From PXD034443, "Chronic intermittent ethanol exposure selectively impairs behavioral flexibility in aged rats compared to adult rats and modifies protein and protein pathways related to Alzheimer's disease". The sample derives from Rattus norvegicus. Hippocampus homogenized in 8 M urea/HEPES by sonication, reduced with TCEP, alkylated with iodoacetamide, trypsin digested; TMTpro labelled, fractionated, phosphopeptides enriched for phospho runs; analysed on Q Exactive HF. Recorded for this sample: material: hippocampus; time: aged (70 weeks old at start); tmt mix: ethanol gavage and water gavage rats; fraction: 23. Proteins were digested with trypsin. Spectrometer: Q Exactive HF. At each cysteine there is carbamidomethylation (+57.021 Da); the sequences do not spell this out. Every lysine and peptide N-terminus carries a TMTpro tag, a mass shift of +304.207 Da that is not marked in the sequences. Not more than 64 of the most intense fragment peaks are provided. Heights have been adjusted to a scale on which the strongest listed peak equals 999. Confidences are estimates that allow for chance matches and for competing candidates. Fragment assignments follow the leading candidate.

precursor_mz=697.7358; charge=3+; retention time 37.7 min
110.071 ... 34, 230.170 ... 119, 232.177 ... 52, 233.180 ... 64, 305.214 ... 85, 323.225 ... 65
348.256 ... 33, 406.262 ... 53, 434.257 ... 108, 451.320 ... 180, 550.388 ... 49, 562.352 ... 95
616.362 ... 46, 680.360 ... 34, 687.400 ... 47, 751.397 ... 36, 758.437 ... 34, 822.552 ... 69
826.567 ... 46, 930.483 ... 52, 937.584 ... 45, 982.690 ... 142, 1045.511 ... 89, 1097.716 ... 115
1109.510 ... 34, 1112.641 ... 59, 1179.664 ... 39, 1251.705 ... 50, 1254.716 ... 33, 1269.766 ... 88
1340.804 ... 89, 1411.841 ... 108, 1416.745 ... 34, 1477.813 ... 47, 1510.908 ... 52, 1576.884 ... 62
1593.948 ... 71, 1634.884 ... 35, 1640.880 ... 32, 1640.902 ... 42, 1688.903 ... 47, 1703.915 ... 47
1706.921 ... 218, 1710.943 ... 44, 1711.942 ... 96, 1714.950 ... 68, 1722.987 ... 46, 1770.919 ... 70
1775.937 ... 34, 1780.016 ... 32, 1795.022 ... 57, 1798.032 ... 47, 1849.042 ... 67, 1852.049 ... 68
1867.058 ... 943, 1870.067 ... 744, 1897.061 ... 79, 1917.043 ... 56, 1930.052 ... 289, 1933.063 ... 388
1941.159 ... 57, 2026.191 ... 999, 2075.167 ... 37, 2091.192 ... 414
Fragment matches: whole tag (305.214); a1 (406.262); b1 (434.257); y1 (451.320); y2 (550.388); b3-CH4SO (616.362); b3 (680.360); b4-CH4SO (687.400); b4 (751.397); b5-CH4SO (758.437); b7-CH4SO (930.483); y3 (982.690); b8-CH4SO (1045.511); y4 (1097.716); b8 (1109.510); y6 (1269.766); y7 (1340.804); y8 (1411.841); b9-CH4SO (1477.813); y9 (1510.908); b10-CH4SO (1576.884); y10-CH4SO (1593.948); b10 (1640.880); y10-NH3 (1640.902); precursor (2091.192)
Best hit: EM(ox)VAAGDN(deam)KVK (confident)
Precursor mass error: -0.4 ppm | Explained intensity: 28% | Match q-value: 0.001 | Protein's organism: Rattus norvegicus | Order not fixed by the main ion series: G6-D7